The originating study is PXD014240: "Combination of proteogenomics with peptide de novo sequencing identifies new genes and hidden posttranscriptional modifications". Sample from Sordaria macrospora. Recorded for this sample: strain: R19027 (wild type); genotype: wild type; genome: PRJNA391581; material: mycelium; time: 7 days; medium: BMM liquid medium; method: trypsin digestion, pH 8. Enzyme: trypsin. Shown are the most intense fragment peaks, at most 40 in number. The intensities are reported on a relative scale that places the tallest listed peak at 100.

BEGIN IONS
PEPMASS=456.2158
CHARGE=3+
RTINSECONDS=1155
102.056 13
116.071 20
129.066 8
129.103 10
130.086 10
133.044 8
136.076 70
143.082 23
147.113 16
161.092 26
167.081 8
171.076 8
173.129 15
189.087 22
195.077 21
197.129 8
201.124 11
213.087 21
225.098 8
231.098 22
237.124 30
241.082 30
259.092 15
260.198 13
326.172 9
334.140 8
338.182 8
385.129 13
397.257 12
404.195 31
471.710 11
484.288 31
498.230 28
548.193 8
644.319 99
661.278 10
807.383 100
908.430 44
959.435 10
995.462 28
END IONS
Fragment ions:
m/z 147.113: y1 +K
m/z 260.198: y2 +L
m/z 397.257: y3 +H
m/z 484.288: y4 +S
m/z 644.319: y5 +C[+57.0215]
m/z 807.383: y6 +Y
m/z 404.195: y6++
m/z 908.430: y7 +T
m/z 995.462: y8 +S
m/z 498.230: y8++
m/z 259.092: b2 +EE
m/z 129.103: y1-H2O
m/z 130.086: y1-NH3
m/z 241.082: b2-H2O
m/z 102.056: a1
m/z 231.098: a2
m/z 161.092: internal-ST-CO
m/z 171.076: internal-ST-H2O
m/z 173.129: internal-IS-CO
m/z 189.087: internal-ST
m/z 201.124: internal-IS
m/z 225.098: internal-SH
m/z 338.182: internal-SHL
m/z 385.129: internal-C[+57.0215]SH
m/z 548.193: internal-YC[+57.0215]SH
m/z 133.044: imm. C(cam)
m/z 136.076: imm. Y
Peptide call: EEISTYC[+57.0215]SHLK
How sure: confident, 99%
Precursor error: +1.5 ppm
Bond coverage: 9 of 10
From protein: S-adenosyl-L-methionine-dependent methyltransferase (SMACR_09555, A0A8S8ZR70)
Residues: 323-333